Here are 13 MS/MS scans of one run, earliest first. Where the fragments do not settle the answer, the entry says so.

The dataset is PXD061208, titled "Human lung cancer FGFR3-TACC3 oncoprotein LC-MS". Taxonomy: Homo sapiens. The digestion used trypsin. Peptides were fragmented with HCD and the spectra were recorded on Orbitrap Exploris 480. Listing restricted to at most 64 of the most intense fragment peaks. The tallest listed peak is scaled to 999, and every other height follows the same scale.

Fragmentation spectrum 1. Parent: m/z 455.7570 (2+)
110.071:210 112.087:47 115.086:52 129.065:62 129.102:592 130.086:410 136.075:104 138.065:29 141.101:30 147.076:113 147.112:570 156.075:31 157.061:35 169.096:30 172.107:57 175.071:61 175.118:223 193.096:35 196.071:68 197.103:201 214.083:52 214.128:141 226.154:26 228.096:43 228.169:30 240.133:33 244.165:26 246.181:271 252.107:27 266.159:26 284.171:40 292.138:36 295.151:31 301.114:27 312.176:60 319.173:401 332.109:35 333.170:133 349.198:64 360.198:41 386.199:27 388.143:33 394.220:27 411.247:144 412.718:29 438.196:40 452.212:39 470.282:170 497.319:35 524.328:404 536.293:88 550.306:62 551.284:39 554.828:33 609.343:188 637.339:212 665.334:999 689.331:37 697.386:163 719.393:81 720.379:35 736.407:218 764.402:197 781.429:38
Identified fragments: 147.112 y1 | 246.181 y2 | 697.386 y7 | 349.198 y7++ | 214.128 b2 | 536.293 b6 | 665.334 b7 | 333.170 b7++ | 764.402 b8 | 129.102 y1-H2O | 130.086 y1-NH3 | 228.169 y2-H2O | 197.103 b2-NH3 | 637.339 a7 | 736.407 a8 | 141.101 PA-CO internal | 169.096 PA internal | 240.133 PAA internal | 452.212 PAAT[-18.0106]E internal | 551.284 PAAT[-18.0106]EV internal | 112.087 immonium R-NH3
Possible identities:
  GRPAAT[-18.0106]EVK: 70%
  GRPAATE[-18.0106]VK: 15%
The doubt is over which residue is modified.
From protein: PC4 and SFRS1-interacting protein (PSIP1, O75475)

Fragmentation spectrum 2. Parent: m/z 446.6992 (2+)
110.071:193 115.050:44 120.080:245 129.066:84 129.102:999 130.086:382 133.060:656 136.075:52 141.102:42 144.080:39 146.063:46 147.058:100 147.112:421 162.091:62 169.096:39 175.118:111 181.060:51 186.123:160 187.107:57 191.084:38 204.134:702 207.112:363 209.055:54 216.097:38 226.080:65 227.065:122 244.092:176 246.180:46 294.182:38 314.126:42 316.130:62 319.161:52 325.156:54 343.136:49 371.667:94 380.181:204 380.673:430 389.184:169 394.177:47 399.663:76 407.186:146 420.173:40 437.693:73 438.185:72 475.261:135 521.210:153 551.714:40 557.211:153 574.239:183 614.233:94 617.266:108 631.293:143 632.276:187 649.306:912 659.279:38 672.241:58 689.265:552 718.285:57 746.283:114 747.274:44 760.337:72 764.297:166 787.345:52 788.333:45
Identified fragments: 147.112 y1 | 204.134 y2 | 319.161 y3 | 475.261 y4 | 649.306 y5 | 325.156 y5++ | 389.184 y6++ | 244.092 b2 | 574.239 b4 | 689.265 b5 | 746.283 b6 | 129.102 y1-H2O | 130.086 y1-NH3 | 186.123 y2-H2O | 187.107 y2-NH3 | 631.293 y5-H2O | 632.276 y5-NH3 | 760.337 y6-NH3 | 380.181 y6-H2O++ | 380.673 y6-NH3++ | 226.080 b2-H2O | 227.065 b2-NH3 | 557.211 b4-NH3 | 672.241 b5-NH3 | 216.097 a2 | 437.693 parent-H2O++ | 438.185 parent-NH3++
Possible identities:
  DQC[+71.0371]RDGK: 90%
From protein: Protein S100-A10 (S100A10, P60903)

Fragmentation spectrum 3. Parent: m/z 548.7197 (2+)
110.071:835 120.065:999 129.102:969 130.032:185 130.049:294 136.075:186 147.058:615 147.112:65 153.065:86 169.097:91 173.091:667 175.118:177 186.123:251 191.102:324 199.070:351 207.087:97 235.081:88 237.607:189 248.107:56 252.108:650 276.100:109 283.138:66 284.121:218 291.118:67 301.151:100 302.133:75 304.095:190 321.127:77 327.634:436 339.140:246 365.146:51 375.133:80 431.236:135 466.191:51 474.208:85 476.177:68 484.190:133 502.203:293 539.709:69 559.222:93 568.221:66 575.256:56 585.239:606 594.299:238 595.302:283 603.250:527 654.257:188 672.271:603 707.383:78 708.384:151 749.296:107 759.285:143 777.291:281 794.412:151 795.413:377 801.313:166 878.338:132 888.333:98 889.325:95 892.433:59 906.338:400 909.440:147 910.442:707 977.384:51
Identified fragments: 120.065 y1 | 191.102 y2 | 252.108 b2 | 339.140 b3 | 502.203 b4 | 603.250 b5 | 777.291 b6 | 906.338 b7 | 977.384 b8 | 173.091 y2-H2O | 302.133 y3-H2O | 476.177 y4-H2O | 235.081 b2-NH3 | 321.127 b3-H2O | 484.190 b4-H2O | 585.239 b5-H2O | 759.285 b6-H2O | 888.333 b7-H2O | 474.208 a4 | 575.256 a5 | 749.296 a6 | 878.338 a7 | 248.107 TC[+71.0371]-CO internal | 276.100 TC[+71.0371] internal | 304.095 C[+71.0371]E internal | 365.146 NSY internal | 375.133 C[+71.0371]EA internal | 466.191 NSYT internal | 110.071 immonium H | 136.075 immonium Y
Possible identities:
  HNSYTC[+71.0371]EAT: 90%

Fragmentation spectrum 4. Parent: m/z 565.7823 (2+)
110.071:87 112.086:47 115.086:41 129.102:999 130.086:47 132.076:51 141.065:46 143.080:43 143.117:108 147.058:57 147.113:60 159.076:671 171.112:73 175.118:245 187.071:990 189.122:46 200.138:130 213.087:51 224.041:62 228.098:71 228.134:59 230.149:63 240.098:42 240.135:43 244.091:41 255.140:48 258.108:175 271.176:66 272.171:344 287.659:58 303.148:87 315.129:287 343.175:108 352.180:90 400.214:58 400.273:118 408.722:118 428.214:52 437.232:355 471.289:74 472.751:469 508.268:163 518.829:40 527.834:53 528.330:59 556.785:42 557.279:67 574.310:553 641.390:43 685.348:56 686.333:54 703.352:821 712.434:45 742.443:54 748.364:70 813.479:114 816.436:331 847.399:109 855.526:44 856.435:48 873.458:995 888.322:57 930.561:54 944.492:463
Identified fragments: 175.118 y1 | 272.171 y2 | 574.310 y4 | 703.352 y5 | 352.180 y5++ | 816.436 y6 | 408.722 y6++ | 873.458 y7 | 437.232 y7++ | 944.492 y8 | 472.751 y8++ | 508.268 y9++ | 187.071 b2 | 258.108 b3 | 315.129 b4 | 428.214 b5 | 685.348 y5-H2O | 343.175 y5-H2O++ | 856.435 y7-NH3 | 240.098 b3-H2O | 159.076 a2 | 400.214 a5 | 115.086 AA-CO internal | 143.080 AA internal | 143.117 GL-CO internal | 171.112 GL internal | 303.148 C[+71.0371]K internal | 112.086 immonium R-NH3
Possible identities:
  DAAGLEC[+71.0371]KPR: 90%
From protein: Serrate RNA effector molecule homolog (SRRT, Q9BXP5)

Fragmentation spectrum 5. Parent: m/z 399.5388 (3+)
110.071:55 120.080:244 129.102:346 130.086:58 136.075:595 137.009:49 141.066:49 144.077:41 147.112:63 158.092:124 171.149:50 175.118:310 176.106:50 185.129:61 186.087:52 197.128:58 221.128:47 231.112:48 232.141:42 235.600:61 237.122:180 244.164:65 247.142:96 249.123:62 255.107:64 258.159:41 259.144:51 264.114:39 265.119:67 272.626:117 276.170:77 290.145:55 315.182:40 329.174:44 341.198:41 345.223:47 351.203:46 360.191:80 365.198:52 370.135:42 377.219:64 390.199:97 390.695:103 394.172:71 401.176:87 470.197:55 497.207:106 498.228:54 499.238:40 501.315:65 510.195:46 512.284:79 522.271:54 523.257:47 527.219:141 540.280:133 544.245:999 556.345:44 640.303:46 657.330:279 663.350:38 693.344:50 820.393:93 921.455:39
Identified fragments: 175.118 y1 | 290.145 y2 | 544.245 y5 | 272.626 y5++ | 657.330 y6 | 329.174 y6++ | 820.393 y7 | 276.170 b2 | 377.219 b3 | 540.280 b4 | 158.092 y1-NH3 | 401.176 y3-NH3 | 470.197 y4-NH3 | 235.600 y4-NH3++ | 527.219 y5-NH3 | 264.114 y5-NH3++ | 640.303 y6-NH3 | 258.159 b2-H2O | 259.144 b2-NH3 | 360.191 b3-NH3 | 522.271 b4-H2O | 523.257 b4-NH3 | 512.284 a4 | 221.128 FT-CO internal | 231.112 FT-H2O internal | 237.122 TY-CO internal | 249.123 FT internal | 255.107 GS[-18.0106]Q internal | 265.119 TY internal | 370.135 GS[-18.0106]QD internal | 120.080 immonium F | 136.075 immonium Y
Possible identities:
  KFTYLGS[-18.0106]QDR: 85%
Mods: dehydration on S7 | Elemental formula: C54H81N15O16 | Calculated mass: 1195.5986 Da | Error: -3.3 ppm | Share of listed intensity explained: 68% | From protein: Zinc finger CCCH-type antiviral protein 1 (ZC3HAV1, Q7Z2W4) | Stretches of unproven order: K1-F2, G6-Q8

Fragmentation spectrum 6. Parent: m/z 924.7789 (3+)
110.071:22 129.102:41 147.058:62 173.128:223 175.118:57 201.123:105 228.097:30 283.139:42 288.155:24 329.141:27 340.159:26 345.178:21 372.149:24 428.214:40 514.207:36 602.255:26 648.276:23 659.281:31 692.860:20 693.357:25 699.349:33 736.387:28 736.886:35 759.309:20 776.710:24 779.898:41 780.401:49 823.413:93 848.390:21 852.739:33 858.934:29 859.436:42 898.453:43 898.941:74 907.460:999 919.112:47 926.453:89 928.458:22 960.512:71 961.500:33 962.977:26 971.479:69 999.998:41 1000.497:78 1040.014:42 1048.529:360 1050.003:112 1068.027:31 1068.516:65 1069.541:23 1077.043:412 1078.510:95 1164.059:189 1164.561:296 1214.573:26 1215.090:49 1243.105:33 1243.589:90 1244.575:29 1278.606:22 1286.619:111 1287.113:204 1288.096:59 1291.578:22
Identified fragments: 175.118 y1 | 960.512 y10 | 692.860 y15++ | 736.387 y16++ | 779.898 y17++ | 823.413 y18++ | 858.934 y19++ | 907.460 y20++ | 971.479 y21++ | 999.998 y22++ | 1048.529 y23++ | 1077.043 y24++ | 1164.059 y25++ | 1214.573 y26++ | 1243.105 y27++ | 1286.619 y28++ | 201.123 b2 | 288.155 b3 | 345.178 b4 | 898.453 y20-H2O++ | 898.941 y20-NH3++ | 962.977 y21-NH3++ | 1040.014 y23-NH3++ | 1068.027 y24-H2O++ | 1068.516 y24-NH3++ | 428.214 b5-H2O | 602.255 b6-H2O | 659.281 b7-H2O | 173.128 a2 | 919.112 parent-NH3+++ | 283.139 PGQ internal | 340.159 GPGQ internal | 693.357 y15++ M+1 | 736.886 y16++ M+1 | 780.401 y17++ M+1 | 859.436 y19++ M+1 | 1000.497 y22++ M+1 | 1164.561 y25++ M+1 | 1287.113 y28++ M+1
Possible identities:
  TVSGTC[+71.0371]GPGQPASSSGGPGRPISGSVSSAR: 90%
From protein: Protein SPT2 homolog (SPTY2D1, Q68D10)

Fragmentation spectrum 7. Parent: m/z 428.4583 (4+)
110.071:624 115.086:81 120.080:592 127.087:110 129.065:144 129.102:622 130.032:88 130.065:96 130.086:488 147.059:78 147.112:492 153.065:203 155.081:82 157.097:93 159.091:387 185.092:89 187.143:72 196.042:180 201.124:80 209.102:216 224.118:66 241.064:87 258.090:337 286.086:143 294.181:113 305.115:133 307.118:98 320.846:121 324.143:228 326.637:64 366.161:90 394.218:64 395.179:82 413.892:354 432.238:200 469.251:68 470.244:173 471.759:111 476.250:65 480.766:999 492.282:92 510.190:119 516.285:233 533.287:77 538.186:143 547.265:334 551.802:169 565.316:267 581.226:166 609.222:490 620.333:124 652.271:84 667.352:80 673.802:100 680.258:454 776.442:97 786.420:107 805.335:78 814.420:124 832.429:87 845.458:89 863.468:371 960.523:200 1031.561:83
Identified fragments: 147.112 y1 | 294.181 y2 | 492.282 y4 | 776.442 y6 | 863.468 y7 | 432.238 y7++ | 960.523 y8 | 480.766 y8++ | 320.846 y8+++ | 1031.561 y9 | 516.285 y9++ | 551.802 y10++ | 620.333 y11++ | 413.892 y11+++ | 286.086 b2 | 609.222 b4 | 305.115 b4++ | 680.258 b5 | 129.102 y1-H2O | 130.086 y1-NH3 | 845.458 y7-H2O | 471.759 y8-H2O++ | 258.090 a2 | 581.226 a4 | 157.097 PS-CO internal | 185.092 PS internal | 209.102 HA internal | 324.143 WH internal | 395.179 WHA internal | 469.251 PSQR internal | 667.352 PSQRPT internal | 110.071 immonium H | 120.080 immonium F | 159.091 immonium W
Possible identities:
  [-18.0106]-EC[+71.0371]WHAAPSQRPTFK: 40%

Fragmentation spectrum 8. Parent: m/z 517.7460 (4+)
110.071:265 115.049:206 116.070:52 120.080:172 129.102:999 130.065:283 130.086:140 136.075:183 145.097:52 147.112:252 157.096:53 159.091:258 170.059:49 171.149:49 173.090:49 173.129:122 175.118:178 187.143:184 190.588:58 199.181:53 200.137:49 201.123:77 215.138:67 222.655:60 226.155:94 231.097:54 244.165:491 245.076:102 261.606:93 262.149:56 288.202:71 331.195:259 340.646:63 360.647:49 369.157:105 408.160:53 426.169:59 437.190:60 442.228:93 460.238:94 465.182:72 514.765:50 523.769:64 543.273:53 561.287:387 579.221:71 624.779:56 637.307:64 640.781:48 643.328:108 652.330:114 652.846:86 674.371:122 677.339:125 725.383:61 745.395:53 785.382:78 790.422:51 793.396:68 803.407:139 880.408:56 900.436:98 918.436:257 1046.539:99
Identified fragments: 147.112 y1 | 244.165 y2 | 331.195 y3 | 460.238 y4 | 561.287 y5 | 674.371 y6 | 803.407 y7 | 918.436 y8 | 1046.539 y9 | 523.769 y9++ | 643.328 y12++ | 793.396 y14++ | 115.049 b2 | 129.102 y1-H2O | 130.086 y1-NH3 | 226.155 y2-H2O | 157.096 y3-H2O++ | 442.228 y4-H2O | 543.273 y5-H2O | 900.436 y8-H2O | 514.765 y9-H2O++ | 465.182 b6-H2O | 579.221 b7-H2O | 624.779 b13-NH3++ | 187.143 LT-CO internal | 215.138 LT internal | 231.097 TE internal | 245.076 DE internal | 110.071 immonium H | 159.091 immonium W
Possible identities:
  GGSGSHNWGT[-18.0106]VKDELTESPK: 55%
  GGS[-18.0106]GSHNWGTVKDELTESPK: 15%
  GGSGS[-18.0106]HNWGTVKDELTESPK: 15%
The doubt is over which residue is modified.
From protein: SERPINE1 mRNA-binding protein 1 (SERBP1, Q8NC51)

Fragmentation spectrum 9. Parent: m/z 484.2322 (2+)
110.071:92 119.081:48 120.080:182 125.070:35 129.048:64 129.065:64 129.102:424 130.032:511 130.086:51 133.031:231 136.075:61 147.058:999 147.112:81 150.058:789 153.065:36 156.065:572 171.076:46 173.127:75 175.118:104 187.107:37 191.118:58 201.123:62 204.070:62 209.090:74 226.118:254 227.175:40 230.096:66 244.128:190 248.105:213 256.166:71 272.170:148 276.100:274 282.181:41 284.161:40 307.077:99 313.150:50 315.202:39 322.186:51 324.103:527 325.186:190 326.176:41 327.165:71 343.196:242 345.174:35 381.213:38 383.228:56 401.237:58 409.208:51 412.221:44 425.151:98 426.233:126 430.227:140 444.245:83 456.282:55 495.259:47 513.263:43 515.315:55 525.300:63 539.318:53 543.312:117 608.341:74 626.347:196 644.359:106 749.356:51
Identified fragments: 150.058 y1 | 324.103 y2 | 425.151 y3 | 244.128 b2 | 343.196 b3 | 430.227 b4 | 543.312 b5 | 644.359 b6 | 226.118 b2-H2O | 325.186 b3-H2O | 412.221 b4-H2O | 525.300 b5-H2O | 626.347 b6-H2O | 315.202 a3 | 515.315 a5 | 401.237 VSLT internal
Possible identities:
  DKVSLTC[+71.0371]M: 90%

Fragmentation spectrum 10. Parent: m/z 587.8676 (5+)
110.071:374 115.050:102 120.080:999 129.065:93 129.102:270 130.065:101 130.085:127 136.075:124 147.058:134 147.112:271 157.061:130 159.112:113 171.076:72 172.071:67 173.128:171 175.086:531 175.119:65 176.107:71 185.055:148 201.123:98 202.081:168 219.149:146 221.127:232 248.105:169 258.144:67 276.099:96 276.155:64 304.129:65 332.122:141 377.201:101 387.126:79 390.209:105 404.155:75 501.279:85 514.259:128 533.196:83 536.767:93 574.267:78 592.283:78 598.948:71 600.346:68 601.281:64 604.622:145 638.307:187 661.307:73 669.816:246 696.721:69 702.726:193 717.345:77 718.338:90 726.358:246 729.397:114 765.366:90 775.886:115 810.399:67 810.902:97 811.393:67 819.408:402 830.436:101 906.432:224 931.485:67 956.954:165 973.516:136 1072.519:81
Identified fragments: 147.112 y1 | 276.155 y2 | 377.201 y3 | 514.259 y4 | 765.366 y6 | 1072.519 y9 | 536.767 y9++ | 601.281 y10++ | 669.816 y11++ | 726.358 y12++ | 775.886 y13++ | 819.408 y14++ | 906.432 y15++ | 604.622 y15+++ | 956.954 y16++ | 638.307 y16+++ | 202.081 b2 | 404.155 b3 | 533.196 b4 | 129.102 y1-H2O | 130.085 y1-NH3 | 258.144 y2-H2O | 592.283 y10-H2O++ | 661.307 y11-NH3++ | 810.399 y14-H2O++ | 810.902 y14-NH3++ | 185.055 b2-NH3 | 387.126 b3-NH3 | 129.065 AG internal | 172.071 GN internal | 248.105 TC[+71.0371]-CO internal | 276.099 TC[+71.0371] internal | 304.129 W[+15.9949]E-CO internal | 332.122 W[+15.9949]E internal | 110.071 immonium H | 120.080 immonium F
Possible identities:
  SNW[+15.9949]EAGNTFTC[+71.0371]SVLHEGLHNHHTEK: 40%

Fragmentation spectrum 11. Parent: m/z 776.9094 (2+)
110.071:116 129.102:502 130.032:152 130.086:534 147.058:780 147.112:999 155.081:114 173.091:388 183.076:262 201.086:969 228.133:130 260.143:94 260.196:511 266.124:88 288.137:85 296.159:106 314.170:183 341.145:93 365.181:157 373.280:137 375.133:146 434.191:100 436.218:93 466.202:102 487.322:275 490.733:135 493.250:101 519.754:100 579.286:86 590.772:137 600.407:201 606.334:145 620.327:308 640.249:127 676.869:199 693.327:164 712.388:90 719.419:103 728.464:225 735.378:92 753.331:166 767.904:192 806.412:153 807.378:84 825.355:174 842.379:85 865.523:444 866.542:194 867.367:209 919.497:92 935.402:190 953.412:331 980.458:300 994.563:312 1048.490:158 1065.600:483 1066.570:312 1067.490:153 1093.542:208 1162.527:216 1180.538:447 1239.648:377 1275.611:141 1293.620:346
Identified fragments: 147.112 y1 | 260.196 y2 | 373.280 y3 | 487.322 y4 | 600.407 y5 | 728.464 y6 | 865.523 y7 | 994.563 y8 | 1065.600 y9 | 1239.648 y10 | 620.327 y10++ | 676.869 y11++ | 712.388 y12++ | 201.086 b2 | 314.170 b3 | 825.355 b7 | 953.412 b8 | 1180.538 b10 | 590.772 b10++ | 1293.620 b11 | 129.102 y1-H2O | 130.086 y1-NH3 | 183.076 b2-H2O | 296.159 b3-H2O | 935.402 b8-H2O | 1048.490 b9-H2O | 1162.527 b10-H2O | 1275.611 b11-H2O | 173.091 a2 | 767.904 parent-H2O++ | 228.133 IN internal | 260.143 LC[+71.0371]-CO internal | 266.124 HQ internal | 288.137 LC[+71.0371] internal | 375.133 C[+71.0371]AE internal | 466.202 AEHQ internal | 493.250 HQIN internal | 110.071 immonium H
Possible identities:
  EALC[+71.0371]AEHQINLIK: 90%
From protein: Small ribosomal subunit protein eS12 (RPS12, P25398)

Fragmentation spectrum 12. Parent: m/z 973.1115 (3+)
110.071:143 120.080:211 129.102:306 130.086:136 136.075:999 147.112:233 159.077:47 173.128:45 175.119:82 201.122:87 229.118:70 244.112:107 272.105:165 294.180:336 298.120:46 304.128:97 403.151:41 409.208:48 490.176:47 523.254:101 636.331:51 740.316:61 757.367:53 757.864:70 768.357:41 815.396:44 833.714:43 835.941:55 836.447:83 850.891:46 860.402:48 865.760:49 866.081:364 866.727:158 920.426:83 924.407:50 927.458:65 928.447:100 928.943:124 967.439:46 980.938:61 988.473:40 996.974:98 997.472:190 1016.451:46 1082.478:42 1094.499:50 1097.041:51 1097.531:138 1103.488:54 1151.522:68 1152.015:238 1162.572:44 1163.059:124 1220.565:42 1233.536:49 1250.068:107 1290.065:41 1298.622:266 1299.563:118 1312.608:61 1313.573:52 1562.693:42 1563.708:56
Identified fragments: 147.112 y1 | 294.180 y2 | 409.208 y3 | 523.254 y4 | 636.331 y5 | 836.447 y7 | 757.367 y12++ | 928.447 y16++ | 996.974 y17++ | 1097.041 y19++ | 1162.572 y20++ | 159.077 b2 | 924.407 b8 | 129.102 y1-H2O | 130.086 y1-NH3 | 988.473 y17-NH3++ | 304.128 b3-H2O | 173.128 SL-CO internal | 201.122 SL internal | 229.118 ID internal | 244.112 PC[+71.0371]-CO internal | 272.105 PC[+71.0371] internal | 490.176 PC[+71.0371]MS internal | 110.071 immonium H | 120.080 immonium F | 136.075 immonium Y | 757.864 y12++ M+1 | 928.943 y16++ M+1 | 997.472 y17++ M+1
Possible identities:
  ASYPC[+71.0371]MSLHGGIDQYDRDSIINDFK via the M+1 peak: 85%
From protein: Probable ATP-dependent RNA helicase DDX46 (DDX46, Q7L014)

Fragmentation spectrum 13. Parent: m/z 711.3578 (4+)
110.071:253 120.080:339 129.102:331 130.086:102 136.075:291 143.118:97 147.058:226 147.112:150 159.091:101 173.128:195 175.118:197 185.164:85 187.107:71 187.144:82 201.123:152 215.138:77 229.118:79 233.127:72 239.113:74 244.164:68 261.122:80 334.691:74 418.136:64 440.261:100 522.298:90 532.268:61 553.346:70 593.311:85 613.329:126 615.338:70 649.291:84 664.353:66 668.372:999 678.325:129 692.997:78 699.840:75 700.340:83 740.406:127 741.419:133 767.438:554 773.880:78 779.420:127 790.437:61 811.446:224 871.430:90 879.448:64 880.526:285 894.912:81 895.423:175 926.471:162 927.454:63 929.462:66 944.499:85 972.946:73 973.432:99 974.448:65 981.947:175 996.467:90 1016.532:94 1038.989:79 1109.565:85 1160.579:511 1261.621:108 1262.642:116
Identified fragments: 175.118 y1 | 522.298 y4 | 740.406 y6 | 811.446 y7 | 926.471 y8 | 532.268 y9++ | 1160.579 y10 | 1261.621 y11 | 699.840 y12++ | 894.912 y15++ | 981.947 y16++ | 440.261 b4 | 553.346 b5 | 668.372 b6 | 334.691 b6++ | 767.438 b7 | 880.526 b8 | 972.946 y16-H2O++ | 973.432 y16-NH3++ | 120.080 b2-NH3++ | 173.128 SI-CO internal | 201.123 SI internal | 229.118 ID internal | 239.113 HT internal | 418.136 C[+71.0371]NE internal | 110.071 immonium H | 700.340 y12++ M+1
Possible identities:
  RVPSIDVLC[+71.0371]NEFHTPHDAAFFLSR: 90%
From protein: THO complex subunit 2 (THOC2, Q8NI27)